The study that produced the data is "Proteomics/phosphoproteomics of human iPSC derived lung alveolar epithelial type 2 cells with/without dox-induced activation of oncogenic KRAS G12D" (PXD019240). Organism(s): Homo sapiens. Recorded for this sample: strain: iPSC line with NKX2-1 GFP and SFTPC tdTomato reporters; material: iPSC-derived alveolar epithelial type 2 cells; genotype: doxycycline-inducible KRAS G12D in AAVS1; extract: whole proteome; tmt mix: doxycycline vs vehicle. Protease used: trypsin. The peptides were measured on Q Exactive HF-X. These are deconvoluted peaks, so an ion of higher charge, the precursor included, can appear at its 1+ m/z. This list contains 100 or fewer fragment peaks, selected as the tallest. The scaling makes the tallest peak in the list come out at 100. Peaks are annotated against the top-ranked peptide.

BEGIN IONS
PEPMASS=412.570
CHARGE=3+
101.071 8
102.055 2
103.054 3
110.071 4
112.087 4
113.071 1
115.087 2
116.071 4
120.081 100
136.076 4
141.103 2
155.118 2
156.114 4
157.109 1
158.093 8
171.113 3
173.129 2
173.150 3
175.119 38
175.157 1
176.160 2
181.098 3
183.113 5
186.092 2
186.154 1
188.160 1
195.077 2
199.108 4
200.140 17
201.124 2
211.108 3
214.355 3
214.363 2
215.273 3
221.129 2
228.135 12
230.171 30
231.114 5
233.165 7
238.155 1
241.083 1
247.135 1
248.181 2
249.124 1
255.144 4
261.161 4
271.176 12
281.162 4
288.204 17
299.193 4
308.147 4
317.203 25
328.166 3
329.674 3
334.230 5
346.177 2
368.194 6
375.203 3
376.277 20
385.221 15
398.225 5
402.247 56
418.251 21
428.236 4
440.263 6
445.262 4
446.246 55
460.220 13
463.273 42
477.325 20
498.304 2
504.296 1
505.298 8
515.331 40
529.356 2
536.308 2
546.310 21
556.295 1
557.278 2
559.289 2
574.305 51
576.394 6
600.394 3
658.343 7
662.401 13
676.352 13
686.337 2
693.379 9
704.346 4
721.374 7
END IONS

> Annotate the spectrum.
175.12 -> y(1) +R, 288.20 -> y(2) +L, 402.25 -> y(3) +N, 515.33 -> y(4) +I, 662.40 -> y(5) +F, 317.20 -> b(1) +(tmt)-S, 446.25 -> b(2) +E, 574.31 -> b(3) +Q, 721.37 -> b(4) +F, 157.11 -> y(1)-H2O, 158.09 -> y(1)-NH3, 271.18 -> y(2)-NH3, 385.22 -> y(3)-NH3, 498.30 -> y(4)-NH3, 428.24 -> b(2)-H2O, 556.30 -> b(3)-H2O, 557.28 -> b(3)-NH3, 704.35 -> b(4)-NH3, 418.25 -> a(2), 546.31 -> a(3), 693.38 -> a(4), 200.14 -> internal-IN-CO, 228.14 -> internal-IN, 233.17 -> internal-FI-CO, 261.16 -> internal-FI, 375.20 -> internal-FIN, 101.07 -> imm(Q), 102.06 -> imm(E), 112.09 -> imm(R-NH3), 120.08 -> imm(F), 230.17 -> intact tag

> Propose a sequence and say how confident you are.
(tmt)-SEQFINLR, 99%